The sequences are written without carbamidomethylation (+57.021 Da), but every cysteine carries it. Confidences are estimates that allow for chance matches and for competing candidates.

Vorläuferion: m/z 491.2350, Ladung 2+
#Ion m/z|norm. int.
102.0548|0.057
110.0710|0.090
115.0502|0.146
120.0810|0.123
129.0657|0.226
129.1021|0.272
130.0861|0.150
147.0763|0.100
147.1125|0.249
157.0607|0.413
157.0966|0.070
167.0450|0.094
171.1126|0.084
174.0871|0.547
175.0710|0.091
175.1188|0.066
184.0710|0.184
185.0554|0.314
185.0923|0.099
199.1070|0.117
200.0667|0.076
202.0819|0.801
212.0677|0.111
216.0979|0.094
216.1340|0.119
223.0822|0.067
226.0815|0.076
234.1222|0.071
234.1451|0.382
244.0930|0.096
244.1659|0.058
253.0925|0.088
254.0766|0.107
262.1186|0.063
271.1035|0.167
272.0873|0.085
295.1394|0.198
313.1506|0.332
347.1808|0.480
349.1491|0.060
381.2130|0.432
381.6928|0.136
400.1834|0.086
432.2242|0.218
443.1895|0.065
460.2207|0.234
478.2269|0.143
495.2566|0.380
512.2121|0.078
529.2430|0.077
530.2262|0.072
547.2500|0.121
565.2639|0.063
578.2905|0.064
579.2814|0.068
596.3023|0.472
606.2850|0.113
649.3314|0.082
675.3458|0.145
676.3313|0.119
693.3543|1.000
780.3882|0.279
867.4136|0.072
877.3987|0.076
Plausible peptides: {"NSSPTNFSK": "99%"}
PTMs: none | Formula: C41H64N12O16 | Theoretical neutral mass: 980.4563 Da | Backbone bonds with an ion: 8 of 8 | Neutral mass: 980.455 Da
Peak identities:
120.08  F immonium
129.10  y1-H2O
130.09  y1-NH3
147.08  int(SS-CO)
147.11  y1
157.06  int(SS-H2O)
157.10  int(SP-CO)
171.11  int(PT-CO)
174.09  a2
175.07  int(SS)
184.07  b2-H2O
185.06  b2-NH3
185.09  int(SP)
199.11  int(PT)
202.08  b2
216.10  int(TN)
216.13  y2-H2O
234.12  int(NF-CO)
234.15  y2
262.12  int(NF)
271.10  b3-H2O
272.09  b3-NH3
295.14  int(PTN-H2O)
313.15  int(PTN)
347.18  y6++
349.15  int(NFS)
381.21  y3
381.69  y7-H2O++
400.18  int(SPTN)
460.22  int(PTNF)
478.23  y4-NH3
495.26  y4
547.25  int(PTNFS)
578.29  y5-H2O
579.28  y5-NH3
596.30  y5
675.35  y6-H2O
676.33  y6-NH3
693.35  y6
780.39  y7
867.41  y8

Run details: Experimental condition: run type: standard. Peptides were fragmented with HCD. Sample: chemically synthesised peptides.